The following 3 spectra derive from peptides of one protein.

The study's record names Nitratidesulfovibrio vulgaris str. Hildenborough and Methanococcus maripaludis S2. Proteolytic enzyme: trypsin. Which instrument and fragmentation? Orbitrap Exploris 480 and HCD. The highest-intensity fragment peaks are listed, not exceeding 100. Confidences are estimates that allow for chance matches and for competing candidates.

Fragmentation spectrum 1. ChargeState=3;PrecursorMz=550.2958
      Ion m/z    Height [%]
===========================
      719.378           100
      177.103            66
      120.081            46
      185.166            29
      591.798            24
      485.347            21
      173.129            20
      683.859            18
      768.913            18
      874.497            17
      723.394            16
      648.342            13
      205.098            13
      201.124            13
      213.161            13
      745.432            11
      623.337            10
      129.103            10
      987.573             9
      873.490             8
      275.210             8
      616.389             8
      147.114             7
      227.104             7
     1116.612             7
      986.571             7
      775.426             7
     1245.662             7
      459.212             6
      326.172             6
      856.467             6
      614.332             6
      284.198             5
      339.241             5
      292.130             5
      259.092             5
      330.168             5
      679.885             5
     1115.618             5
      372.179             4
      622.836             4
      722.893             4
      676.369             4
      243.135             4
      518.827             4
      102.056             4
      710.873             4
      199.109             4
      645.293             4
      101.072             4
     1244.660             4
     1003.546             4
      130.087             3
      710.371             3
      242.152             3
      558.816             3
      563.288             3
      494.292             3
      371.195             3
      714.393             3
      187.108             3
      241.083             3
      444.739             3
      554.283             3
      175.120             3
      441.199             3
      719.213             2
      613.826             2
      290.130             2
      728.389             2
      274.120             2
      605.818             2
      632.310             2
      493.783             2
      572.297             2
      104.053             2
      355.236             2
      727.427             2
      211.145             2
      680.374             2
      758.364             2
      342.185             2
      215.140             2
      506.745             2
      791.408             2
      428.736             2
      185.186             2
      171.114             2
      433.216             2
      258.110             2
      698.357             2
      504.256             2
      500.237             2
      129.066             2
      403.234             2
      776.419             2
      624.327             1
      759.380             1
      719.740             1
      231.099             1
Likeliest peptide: GFSLEELQEMPIKK
Match confidence: 0.99
Explained peaks:
m/z 177.103: a2
m/z 120.081: immonium F
m/z 485.347: y4
m/z 205.098: b2
m/z 745.432: y6
m/z 129.103: y1-H2O
m/z 873.490: y7
m/z 275.210: y2
m/z 616.389: y5
m/z 147.114: y1
m/z 986.571: y8
m/z 459.212: int. SLEE
m/z 856.467: y7-NH3
m/z 339.241: int. PIK
m/z 292.130: b3
m/z 330.168: int. SLE
m/z 1115.618: y9
m/z 372.179: int. LEE
m/z 622.836: y10²⁺
m/z 722.893: y12²⁺
m/z 102.056: immonium E
m/z 645.293: b6-H2O
m/z 101.072: immonium Q
m/z 1244.660: y10
m/z 130.087: y1-NH3
m/z 371.195: int. ELQ
m/z 613.826: y10-H2O²⁺
m/z 274.120: b3-H2O
m/z 104.053: immonium M
m/z 727.427: y6-H2O
m/z 342.185: int. MPI
m/z 428.736: y7-NH3²⁺
m/z 500.237: int. EELQ

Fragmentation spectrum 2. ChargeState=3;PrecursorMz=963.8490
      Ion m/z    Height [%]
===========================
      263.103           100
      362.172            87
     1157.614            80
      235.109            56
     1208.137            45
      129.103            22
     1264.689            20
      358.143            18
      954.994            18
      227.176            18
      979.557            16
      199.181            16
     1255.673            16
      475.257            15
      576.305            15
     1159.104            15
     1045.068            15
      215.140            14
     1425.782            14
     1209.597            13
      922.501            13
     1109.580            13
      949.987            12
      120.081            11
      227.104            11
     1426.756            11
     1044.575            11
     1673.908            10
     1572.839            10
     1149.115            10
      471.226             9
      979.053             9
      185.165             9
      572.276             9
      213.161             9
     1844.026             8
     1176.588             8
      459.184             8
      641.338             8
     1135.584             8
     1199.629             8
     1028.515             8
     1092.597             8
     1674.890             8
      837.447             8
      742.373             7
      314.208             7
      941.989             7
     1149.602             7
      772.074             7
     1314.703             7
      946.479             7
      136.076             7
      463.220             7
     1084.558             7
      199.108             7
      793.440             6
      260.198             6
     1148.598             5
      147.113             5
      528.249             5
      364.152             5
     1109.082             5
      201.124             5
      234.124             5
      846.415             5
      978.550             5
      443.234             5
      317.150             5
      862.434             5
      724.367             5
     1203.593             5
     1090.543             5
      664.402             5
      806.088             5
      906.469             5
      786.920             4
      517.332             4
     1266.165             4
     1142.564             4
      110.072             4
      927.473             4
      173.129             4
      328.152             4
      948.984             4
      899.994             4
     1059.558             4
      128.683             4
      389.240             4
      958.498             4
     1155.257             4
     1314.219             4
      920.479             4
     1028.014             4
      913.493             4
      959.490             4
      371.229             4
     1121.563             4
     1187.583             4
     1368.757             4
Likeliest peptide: DFVITPEMIGLTFGIYNGKEFKEIK
Match confidence: 0.99
Explained peaks:
m/z 263.103: b2
m/z 362.172: b3
m/z 1157.614: y20²⁺
m/z 235.109: a2
m/z 1208.137: y21²⁺
m/z 129.103: y1-H2O
m/z 1264.689: y22²⁺
m/z 358.143: int. PEM
m/z 979.557: y17²⁺ iso1
m/z 1255.673: y10
m/z 475.257: b4
m/z 576.305: b5
m/z 1045.068: y18²⁺ iso1
m/z 215.140: int. IT
m/z 1425.782: y12
m/z 922.501: y16²⁺
m/z 1109.580: y19²⁺ iso1
m/z 120.081: immonium F
m/z 227.104: int. PE
m/z 1044.575: y18²⁺
m/z 1673.908: y14
m/z 1572.839: y13
m/z 1149.115: y20-NH3²⁺
m/z 471.226: int. PEMI
m/z 979.053: y17²⁺
m/z 185.165: int. VI-CO
m/z 213.161: int. VI
m/z 1844.026: y16
m/z 641.338: int. PEMIGL
m/z 1199.629: y21-NH3²⁺
m/z 1028.515: b9-H2O
m/z 1092.597: y9
m/z 837.447: y14²⁺
m/z 314.208: int. VIT
m/z 136.076: immonium Y
m/z 199.108: int. TP
m/z 793.440: y6
m/z 260.198: y2
m/z 1148.598: y20-H2O²⁺
m/z 147.113: y1
m/z 528.249: int. PEMIG
m/z 1109.082: y19²⁺
m/z 978.550: y8
m/z 664.402: y5
m/z 786.920: y13²⁺
m/z 517.332: y4
m/z 328.152: int. TPE
m/z 389.240: y3
m/z 1314.219: y23²⁺
m/z 913.493: y16-H2O²⁺
m/z 371.229: y3-H2O
m/z 1368.757: y11

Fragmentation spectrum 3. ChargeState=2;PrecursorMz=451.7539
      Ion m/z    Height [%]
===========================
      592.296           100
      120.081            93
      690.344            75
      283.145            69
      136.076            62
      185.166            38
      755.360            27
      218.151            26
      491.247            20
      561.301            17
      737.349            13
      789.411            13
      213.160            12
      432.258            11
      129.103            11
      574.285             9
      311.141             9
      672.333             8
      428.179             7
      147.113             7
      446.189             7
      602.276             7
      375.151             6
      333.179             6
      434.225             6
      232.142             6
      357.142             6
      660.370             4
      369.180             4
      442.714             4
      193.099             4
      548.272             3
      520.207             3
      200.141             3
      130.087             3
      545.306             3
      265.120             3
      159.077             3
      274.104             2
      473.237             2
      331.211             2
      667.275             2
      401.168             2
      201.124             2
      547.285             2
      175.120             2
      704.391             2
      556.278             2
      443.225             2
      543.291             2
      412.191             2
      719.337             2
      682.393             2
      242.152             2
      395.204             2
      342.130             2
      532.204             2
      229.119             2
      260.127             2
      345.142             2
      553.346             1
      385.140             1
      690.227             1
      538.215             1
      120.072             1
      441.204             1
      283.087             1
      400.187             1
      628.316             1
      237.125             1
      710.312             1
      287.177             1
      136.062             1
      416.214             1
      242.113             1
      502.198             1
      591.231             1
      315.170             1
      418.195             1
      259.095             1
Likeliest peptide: LVEETVGR
Match confidence: 0.99
Explained peaks:
m/z 690.344: y6
m/z 185.166: a2
m/z 561.301: y5
m/z 789.411: y7
m/z 213.160: b2
m/z 432.258: y4
m/z 672.333: y6-H2O
m/z 232.142: y2
m/z 331.211: y3
m/z 175.120: y1
m/z 543.291: y5-H2O
Likely also present: FYTGTDAK (2+), giving y1 147.113, y2 218.151, b2 311.141, y3 333.179, b3 412.191, y4 434.225, y5 491.247, y6 592.296, y7 755.360

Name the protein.
Small ribosomal subunit protein uS19 (rps19, Q6LX07, Methanococcus maripaludis).

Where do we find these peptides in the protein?
GFSLEELQEMPIKK (35-48), DFVITPEMIGLTFGIYNGKEFKEIK (98-122), LVEETVGR (123-130).

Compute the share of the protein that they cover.
covered=47; length=161 residues; coverage=29%